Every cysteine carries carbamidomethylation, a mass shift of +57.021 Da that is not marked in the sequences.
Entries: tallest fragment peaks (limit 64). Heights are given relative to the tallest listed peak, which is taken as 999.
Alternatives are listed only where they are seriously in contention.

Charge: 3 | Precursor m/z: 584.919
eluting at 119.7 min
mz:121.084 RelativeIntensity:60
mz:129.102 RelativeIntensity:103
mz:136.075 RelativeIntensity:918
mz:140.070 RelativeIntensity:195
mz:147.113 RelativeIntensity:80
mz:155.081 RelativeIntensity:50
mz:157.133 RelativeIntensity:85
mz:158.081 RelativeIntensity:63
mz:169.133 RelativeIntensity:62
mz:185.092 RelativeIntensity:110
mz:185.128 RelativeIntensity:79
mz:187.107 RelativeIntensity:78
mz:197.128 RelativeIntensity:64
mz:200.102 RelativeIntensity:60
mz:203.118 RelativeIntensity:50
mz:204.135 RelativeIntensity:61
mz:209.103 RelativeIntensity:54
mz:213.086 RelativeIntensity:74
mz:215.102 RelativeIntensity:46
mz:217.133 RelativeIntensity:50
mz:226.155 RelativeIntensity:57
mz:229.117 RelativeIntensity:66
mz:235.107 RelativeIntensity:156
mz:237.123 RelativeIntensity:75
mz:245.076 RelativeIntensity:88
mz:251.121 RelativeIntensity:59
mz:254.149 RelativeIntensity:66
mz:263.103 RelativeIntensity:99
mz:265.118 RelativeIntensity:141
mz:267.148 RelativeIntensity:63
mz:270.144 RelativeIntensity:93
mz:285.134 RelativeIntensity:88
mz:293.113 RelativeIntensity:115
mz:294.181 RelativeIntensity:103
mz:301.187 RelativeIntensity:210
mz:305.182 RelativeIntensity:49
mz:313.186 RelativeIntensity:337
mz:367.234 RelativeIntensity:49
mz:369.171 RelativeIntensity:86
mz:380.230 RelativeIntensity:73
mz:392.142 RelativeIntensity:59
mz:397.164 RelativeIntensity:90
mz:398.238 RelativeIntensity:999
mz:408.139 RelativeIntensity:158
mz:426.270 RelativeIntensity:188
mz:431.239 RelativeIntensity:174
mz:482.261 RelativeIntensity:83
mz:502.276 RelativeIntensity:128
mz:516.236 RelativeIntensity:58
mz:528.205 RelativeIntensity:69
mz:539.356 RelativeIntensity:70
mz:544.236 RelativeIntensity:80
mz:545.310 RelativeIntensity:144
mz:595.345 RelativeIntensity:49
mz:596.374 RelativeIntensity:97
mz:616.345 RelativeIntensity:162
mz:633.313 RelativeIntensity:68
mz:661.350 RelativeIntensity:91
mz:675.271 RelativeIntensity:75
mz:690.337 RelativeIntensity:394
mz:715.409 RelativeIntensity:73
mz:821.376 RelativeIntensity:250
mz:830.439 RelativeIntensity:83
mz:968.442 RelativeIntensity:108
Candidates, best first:
- ETYEDFFMGMAHFK	confident
Modified residues: none | Molecular formula: C81H109N17O23S2 | Matched intensity: 33% | Bond coverage: 8 of 13 | Neutral mass: 1751.735 Da
Annotated peaks:
- immonium Y, 136.075
- y6, 690.337
- y7, 821.376
- y3, 431.239
- int YED, 408.139
- y4, 502.276
- y8, 968.442
- y2, 294.181
- y1-H2O, 129.102
- int GMAH, 397.164
- y1, 147.113
- b2-H2O, 213.086
- y5, 633.313
- int EDF, 392.142

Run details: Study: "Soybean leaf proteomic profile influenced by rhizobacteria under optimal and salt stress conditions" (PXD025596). This one is from Glycine max. Experimental condition: material: leaf; setting: growth chamber, vermiculite; time: 28 days after planting. Proteins were subjected to digestion with trypsin. Data were collected on Q Exactive HF.